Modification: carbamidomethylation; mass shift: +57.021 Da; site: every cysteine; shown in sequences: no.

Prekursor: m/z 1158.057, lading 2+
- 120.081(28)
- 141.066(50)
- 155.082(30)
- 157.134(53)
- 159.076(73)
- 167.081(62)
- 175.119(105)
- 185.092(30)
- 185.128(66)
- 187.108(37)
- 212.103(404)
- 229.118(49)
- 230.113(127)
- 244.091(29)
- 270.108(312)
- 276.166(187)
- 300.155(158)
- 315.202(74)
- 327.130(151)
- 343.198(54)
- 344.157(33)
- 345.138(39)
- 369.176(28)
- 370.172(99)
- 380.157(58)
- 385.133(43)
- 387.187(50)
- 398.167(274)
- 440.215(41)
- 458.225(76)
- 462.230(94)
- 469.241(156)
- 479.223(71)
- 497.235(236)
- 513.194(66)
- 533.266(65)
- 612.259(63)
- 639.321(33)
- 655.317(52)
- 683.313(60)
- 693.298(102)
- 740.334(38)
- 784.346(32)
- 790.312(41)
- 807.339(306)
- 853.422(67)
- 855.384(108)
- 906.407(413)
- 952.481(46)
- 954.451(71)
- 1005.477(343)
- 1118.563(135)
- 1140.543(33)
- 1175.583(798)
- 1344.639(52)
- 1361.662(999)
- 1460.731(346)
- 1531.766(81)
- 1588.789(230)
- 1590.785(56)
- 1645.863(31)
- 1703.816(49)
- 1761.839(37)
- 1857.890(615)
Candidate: ASALDPGDGAVWGLVVNCAGETR (near certain)
Elemental formula: C98H155N29O34S
Backbone bonds with an ion: 19 of 22
Termini: one end was not made by the enzyme
Stretches of unproven order: A1-S2, P6-G7, G20-E21
Fragment annotation:
- 120.081(28) = ?
- 141.066(50) = b2-H2O
- 155.082(30) = internal PG
- 157.134(53) = internal AL-CO
- 159.076(73) = b2
- 167.081(62) = ?
- 175.119(105) = y1
- 185.092(30) = ?
- 185.128(66) = internal AL
- 187.108(37) = ?
- 212.103(404) = b3-H2O
- 229.118(49) = internal LD
- 230.113(127) = b3
- 244.091(29) = internal DGA
- 270.108(312) = internal DPG
- 276.166(187) = y2
- 300.155(158) = internal ALD
- 315.202(74) = a4
- 327.130(151) = internal PGDG
- 343.198(54) = b4
- 344.157(33) = ?
- 345.138(39) = ?
- 369.176(28) = ?
- 370.172(99) = ?
- 380.157(58) = ?
- 385.133(43) = internal DPGD
- 387.187(50) = internal SALD
- 398.167(274) = internal PGDGA
- 440.215(41) = b5-H2O
- 458.225(76) = b5
- 462.230(94) = y4
- 469.241(156) = ?
- 479.223(71) = ?
- 497.235(236) = internal PGDGAV
- 513.194(66) = ?
- 533.266(65) = y5
- 612.259(63) = ?
- 639.321(33) = ?
- 655.317(52) = ?
- 683.313(60) = ?
- 693.298(102) = y6
- 740.334(38) = ?
- 784.346(32) = b9
- 790.312(41) = y7-NH3
- 807.339(306) = y7
- 853.422(67) = ?
- 855.384(108) = b10
- 906.407(413) = y8
- 952.481(46) = ?
- 954.451(71) = b11
- 1005.477(343) = y9
- 1118.563(135) = y10
- 1140.543(33) = ?
- 1175.583(798) = y11
- 1344.639(52) = y12-NH3
- 1361.662(999) = y12
- 1460.731(346) = y13
- 1531.766(81) = y14
- 1588.789(230) = y15
- 1590.785(56) = ?
- 1645.863(31) = ?
- 1703.816(49) = y16
- 1761.839(37) = ?
- 1857.890(615) = y18

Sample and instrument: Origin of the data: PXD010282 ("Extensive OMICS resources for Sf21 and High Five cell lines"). Species listed for the study: Spodoptera frugiperda and Trichoplusia ni. Conditions of this sample: strain: Sf21; material: cells; extract: tryptic peptides, high pH reversed-phase prefractionated; method: MaxQuant Andromeda peak list, HCD FTMS. The digestion used trypsin. Fragment peaks have been charge-reduced to 1+ wherever their charge could be determined.